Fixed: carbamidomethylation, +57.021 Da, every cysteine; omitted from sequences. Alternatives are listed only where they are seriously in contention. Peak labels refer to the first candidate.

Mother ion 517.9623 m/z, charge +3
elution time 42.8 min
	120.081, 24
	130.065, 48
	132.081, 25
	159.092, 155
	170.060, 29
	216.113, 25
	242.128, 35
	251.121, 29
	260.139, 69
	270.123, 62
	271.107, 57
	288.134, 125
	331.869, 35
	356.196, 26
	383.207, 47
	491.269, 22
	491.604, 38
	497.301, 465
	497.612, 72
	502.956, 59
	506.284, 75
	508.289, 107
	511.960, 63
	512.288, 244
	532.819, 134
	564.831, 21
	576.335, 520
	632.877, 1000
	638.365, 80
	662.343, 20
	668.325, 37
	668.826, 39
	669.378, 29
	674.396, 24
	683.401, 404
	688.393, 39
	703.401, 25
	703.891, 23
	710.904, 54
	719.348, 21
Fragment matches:
ion	m/z
y13^2+	632.877
y12^2+	576.335
y10^2+	497.301
y14^2+	683.401
p-17^3+	512.288
immonium W	159.092
y11^2+	532.819
b2	288.134
a2	260.139
p-18^3+	511.960
b2-18	270.123
b3-18	383.207
y14-18^2+	674.396
Putative IDs:
1. WTLSAPGLGPLGARR 90%
Mods: none; Molecular formula: C70H114N22O18; Calculated monoisotopic mass: 1550.8681 Da; Measured neutral mass: 1550.865 Da; Order not fixed by the main ion series: P6-R15

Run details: Sample details: run type: standard. Fragmentation mode: HCD. Source: synthetic peptides.